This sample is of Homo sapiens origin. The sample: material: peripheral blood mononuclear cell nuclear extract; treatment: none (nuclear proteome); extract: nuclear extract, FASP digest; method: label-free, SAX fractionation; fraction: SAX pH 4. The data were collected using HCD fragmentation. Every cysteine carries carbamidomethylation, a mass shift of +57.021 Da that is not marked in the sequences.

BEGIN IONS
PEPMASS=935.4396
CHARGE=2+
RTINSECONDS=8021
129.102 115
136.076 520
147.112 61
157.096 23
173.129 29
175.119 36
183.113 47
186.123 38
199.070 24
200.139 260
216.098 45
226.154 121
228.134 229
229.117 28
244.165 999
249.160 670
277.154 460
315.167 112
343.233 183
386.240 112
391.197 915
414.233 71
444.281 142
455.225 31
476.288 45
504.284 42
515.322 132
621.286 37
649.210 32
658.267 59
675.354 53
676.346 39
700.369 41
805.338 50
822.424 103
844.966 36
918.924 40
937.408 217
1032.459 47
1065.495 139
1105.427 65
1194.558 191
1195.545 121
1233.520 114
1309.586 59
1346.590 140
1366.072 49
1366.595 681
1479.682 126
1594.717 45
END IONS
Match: YLNLGDEENFCATVPK
Match confidence: high
Calculated mass: 1868.8615 Da | Intensity explained: 80% | Bonds covered: 13 of 15 | Protein match: Ubiquitin conjugation factor E4 A (UBE4A, Q14139) | Species: Homo sapiens | Measured neutral mass: 1868.865 Da
Identified fragments: [(129.10, "y1-H2O"), (136.08, "immonium Y"), (147.11, "y1"), (200.14, "int. LN-CO"), (226.15, "y2-H2O"), (228.13, "int. LN"), (244.17, "y2"), (249.16, "a2"), (277.15, "b2"), (343.23, "y3"), (391.20, "b3"), (444.28, "y4"), (476.29, "a4"), (504.28, "b4"), (515.32, "y5"), (675.35, "y6"), (822.42, "y7"), (1065.50, "y9"), (1194.56, "y10"), (1195.55, "b10"), (1309.59, "y11"), (1366.60, "y12"), (1479.68, "y13")]